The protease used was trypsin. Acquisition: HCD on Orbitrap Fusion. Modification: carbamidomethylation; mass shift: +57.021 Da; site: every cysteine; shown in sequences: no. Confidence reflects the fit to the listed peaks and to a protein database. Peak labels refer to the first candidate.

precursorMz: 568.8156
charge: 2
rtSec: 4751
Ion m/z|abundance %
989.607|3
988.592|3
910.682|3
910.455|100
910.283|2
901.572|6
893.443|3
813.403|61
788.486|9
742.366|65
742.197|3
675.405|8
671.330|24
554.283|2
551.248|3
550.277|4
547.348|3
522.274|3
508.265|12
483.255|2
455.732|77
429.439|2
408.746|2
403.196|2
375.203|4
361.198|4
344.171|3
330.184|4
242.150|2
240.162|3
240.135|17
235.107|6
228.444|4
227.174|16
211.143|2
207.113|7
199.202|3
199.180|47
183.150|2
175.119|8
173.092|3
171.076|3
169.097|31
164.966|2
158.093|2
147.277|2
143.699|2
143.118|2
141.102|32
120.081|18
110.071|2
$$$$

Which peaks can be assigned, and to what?
m/z 120.08: imm. F
m/z 141.10: PA-CO internal
m/z 158.09: y1-NH3
m/z 169.10: PA internal
m/z 175.12: y1
m/z 183.15: LP-CO internal
m/z 199.18: a2
m/z 207.11: AY-CO internal
m/z 211.14: LP internal
m/z 227.17: b2
m/z 235.11: AY internal
m/z 240.14: PAA internal
m/z 344.17: y2-NH3
m/z 361.20: y2
m/z 403.20: PAAY internal
m/z 455.73: y7 2+
m/z 508.27: y3
m/z 671.33: y4
m/z 742.37: y5
m/z 813.40: y6
m/z 910.46: y7

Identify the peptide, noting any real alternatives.
ILPAAYFWR (prob. 99%)

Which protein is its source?
COX15 homolog, cytochrome c oxidase assembly protein (Yeast), isoform CRA_a (Cox15, A6JHD6), residues 168 to 176.

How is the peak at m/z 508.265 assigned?
That peak, m/z 508.265, is y3: the last 3 residues (FWR), charge 1+.